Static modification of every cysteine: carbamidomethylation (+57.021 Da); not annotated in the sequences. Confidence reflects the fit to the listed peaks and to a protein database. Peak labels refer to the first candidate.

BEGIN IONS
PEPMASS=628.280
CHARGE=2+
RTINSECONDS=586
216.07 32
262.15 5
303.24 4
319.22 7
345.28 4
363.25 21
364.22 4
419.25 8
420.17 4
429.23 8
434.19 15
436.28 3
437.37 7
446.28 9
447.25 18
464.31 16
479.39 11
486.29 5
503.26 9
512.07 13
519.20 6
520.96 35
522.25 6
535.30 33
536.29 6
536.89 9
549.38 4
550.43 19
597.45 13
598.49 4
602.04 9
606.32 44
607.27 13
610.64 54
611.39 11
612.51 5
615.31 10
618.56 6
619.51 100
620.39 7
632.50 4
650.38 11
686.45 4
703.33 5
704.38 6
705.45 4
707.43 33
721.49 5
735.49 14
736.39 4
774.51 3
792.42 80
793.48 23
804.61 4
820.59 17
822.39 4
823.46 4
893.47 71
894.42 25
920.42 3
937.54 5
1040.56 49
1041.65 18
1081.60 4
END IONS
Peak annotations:
- y2 +SR, 262.15
- y3 +G, 319.22
- y4 +D, 434.19
- y5 +T, 535.30
- y6 +A, 606.32
- y7 +E, 735.49
- y8 +G, 792.42
- y9 +T, 893.47
- y10 +F, 1040.56
- y10^2, 520.96
- b2 +TN, 216.07
- b3 +F, 363.25
- b4 +T, 464.31
- b6 +GE, 650.38
- b7 +A, 721.49
- b8 +T, 822.39
- b9 +D, 937.54
- b11 +GS, 1081.60
- y8-H2O, 774.51
- b3-H2O, 345.28
- b4-H2O, 446.28
- b4-NH3, 447.25
- b5-H2O, 503.26
- b7-H2O, 703.33
- b7-NH3, 704.38
- b9-NH3, 920.42
- a4, 436.28
- precursor-H2O^2, 619.51
- b3 iso1, 364.22
- y5 iso1, 536.29
- y6 iso1, 607.27
- y7 iso1, 736.39
- y8 iso1, 793.48
- y9 iso1, 894.42
- y10 iso1, 1041.65
Peptide: TNFTGEATDGSR
ID confidence: 0.99
PTMs: none
Chemical formula: C50H78N16O22
Calculated monoisotopic mass: 1254.5477 Da
Matched intensity: 71%
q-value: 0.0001
Source protein: Uncharacterized protein (Tb08.5H5.480, Q57UJ2)

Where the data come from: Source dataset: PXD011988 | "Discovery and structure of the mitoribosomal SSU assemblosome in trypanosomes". Species of origin: Trypanosoma brucei brucei TREU927. Recorded for this sample: strain: TREU927; material: affinity-purified mitoribosomal small subunit assembly intermediate. The digest was prepared with trypsin. MS instrument: LTQ Orbitrap Elite. The fragment scans are low resolution (about ±0.5 m/z).